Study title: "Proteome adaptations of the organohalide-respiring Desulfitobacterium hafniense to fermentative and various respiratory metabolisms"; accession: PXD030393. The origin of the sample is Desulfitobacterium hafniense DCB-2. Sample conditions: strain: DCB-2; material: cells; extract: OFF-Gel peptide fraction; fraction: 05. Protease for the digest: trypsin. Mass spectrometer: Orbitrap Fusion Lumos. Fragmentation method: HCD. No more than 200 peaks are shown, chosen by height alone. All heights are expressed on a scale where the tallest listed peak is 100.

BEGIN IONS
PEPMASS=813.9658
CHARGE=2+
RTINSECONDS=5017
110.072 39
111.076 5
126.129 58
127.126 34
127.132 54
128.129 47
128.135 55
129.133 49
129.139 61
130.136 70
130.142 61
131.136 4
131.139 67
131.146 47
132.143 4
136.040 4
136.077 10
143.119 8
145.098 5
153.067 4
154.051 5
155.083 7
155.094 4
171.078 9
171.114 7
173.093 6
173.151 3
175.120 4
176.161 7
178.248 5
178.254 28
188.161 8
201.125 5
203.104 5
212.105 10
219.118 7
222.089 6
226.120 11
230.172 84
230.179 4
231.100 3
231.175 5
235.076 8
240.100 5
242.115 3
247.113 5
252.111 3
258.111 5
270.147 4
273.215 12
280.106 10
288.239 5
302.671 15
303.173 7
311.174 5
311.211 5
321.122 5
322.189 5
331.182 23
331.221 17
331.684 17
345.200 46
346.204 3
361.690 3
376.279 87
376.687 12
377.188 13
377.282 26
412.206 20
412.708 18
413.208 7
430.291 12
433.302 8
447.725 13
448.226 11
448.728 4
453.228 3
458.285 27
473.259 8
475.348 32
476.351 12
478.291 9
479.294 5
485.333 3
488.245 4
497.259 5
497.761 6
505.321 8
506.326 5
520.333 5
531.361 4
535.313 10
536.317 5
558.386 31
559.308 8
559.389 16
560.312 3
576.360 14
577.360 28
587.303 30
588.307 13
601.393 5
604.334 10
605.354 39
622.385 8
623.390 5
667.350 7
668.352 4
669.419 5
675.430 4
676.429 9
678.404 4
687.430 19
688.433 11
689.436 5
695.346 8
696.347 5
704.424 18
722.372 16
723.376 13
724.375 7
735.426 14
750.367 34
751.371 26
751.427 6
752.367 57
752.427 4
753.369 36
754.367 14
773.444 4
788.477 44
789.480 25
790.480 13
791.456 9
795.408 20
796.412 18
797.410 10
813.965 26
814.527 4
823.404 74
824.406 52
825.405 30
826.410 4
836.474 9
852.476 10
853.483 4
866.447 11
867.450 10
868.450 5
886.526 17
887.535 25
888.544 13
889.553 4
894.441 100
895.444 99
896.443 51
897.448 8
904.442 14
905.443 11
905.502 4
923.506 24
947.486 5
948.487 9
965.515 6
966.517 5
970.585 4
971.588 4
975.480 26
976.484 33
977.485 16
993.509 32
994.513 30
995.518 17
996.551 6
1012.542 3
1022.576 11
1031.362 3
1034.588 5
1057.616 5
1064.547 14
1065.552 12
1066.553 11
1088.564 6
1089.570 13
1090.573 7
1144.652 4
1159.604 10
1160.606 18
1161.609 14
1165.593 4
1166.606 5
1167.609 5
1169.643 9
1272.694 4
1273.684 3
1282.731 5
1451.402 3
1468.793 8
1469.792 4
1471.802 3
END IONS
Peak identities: 376.279 = y1+, 433.302 = y2+, 520.333 = y3+, 577.360 = y4+, 678.404 = y5+, 735.426 = y6+, 836.474 = y7+, 923.506 = y8+, 1022.576 = y9+, 1169.643 = y10+, 1282.731 = y11+, 345.200 = b1+, 458.285 = b2+, 605.354 = b3+, 704.424 = b4+, 791.456 = b5+, 905.502 = y8-H2O+, 773.444 = b5-H2O+, 430.291 = a2+, 676.429 = a4+, 813.965 = precursor++, 230.172 = whole tag, 126.129 = reporter ion, 127.126 = reporter ion, 127.132 = reporter ion, 128.129 = reporter ion, 128.135 = reporter ion, 129.133 = reporter ion, 129.139 = reporter ion, 130.136 = reporter ion, 130.142 = reporter ion, 131.136 = reporter ion, 131.139 = reporter ion, 131.146 = reporter ion, 132.143 = reporter ion iso1, 231.175 = whole tag iso1, 346.204 = b1+ iso1, 377.282 = y1+ iso1
Best candidate: [+229.1629]-DLFVSTGTGSGK[+229.1629] (secure, 99%)
Formula: C66[13C]8H121N15[15N]2O23 | Calculated mass: 1625.9030 Da | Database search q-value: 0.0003 | Neutral mass: 1625.917 Da
Further peaks fit a co-eluting peptide: [+229.1629]-TFGC[+57.0215]GAAVATSSM[+15.9949]VTEM[+15.9949]VK[+229.1629] [z=3] - 475.348 = y2+, 478.291 = b2+, 535.313 = b3+, 622.385 = y3+, 695.346 = b4+, 751.427 = y4+, 752.367 = b5+, 823.404 = b6+, 852.476 = y5+, 894.441 = b7+, 993.509 = b8+, 1064.547 = b9+, 1165.593 = b10+